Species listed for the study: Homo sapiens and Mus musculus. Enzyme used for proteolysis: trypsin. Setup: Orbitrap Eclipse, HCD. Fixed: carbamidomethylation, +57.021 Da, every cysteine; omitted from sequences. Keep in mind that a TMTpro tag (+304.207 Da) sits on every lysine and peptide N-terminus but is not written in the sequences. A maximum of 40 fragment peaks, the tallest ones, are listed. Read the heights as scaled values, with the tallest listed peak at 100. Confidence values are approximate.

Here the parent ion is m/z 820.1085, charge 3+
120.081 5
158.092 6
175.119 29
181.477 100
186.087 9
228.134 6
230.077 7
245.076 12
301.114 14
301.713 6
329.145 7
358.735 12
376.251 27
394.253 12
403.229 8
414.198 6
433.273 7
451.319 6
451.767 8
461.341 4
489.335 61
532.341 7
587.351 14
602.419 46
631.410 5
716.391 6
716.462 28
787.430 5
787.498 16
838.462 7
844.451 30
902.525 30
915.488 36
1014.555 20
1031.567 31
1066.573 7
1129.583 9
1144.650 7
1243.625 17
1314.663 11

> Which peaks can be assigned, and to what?
158.09 = y1-NH3 | 175.12 = y1 | 186.09 = NA internal | 228.13 = IN internal | 230.08 = ND internal | 245.08 = DE internal | 301.11 = NAD internal | 329.15 = NDV internal | 376.25 = b1 | 403.23 = y3 | 414.20 = INAD internal | 461.34 = a2 | 489.34 = b2 | 587.35 = y5 | 602.42 = b3 | 716.39 = y6 | 716.46 = b4 | 787.43 = y7 | 787.50 = b5 | 844.45 = y8 | 902.53 = b6 | 915.49 = y9 | 1014.56 = y10 | 1031.57 = b7 | 1129.58 = y11 | 1144.65 = b8 | 1243.63 = y12 | 1314.66 = y13

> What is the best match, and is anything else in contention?
- ALINADELANDVAGAEALLDR | high

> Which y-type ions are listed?
y1, y3, y5, y6, y7, y8, y9, y10, y11, y12 and y13.

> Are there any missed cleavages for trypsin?
Zero missed sites.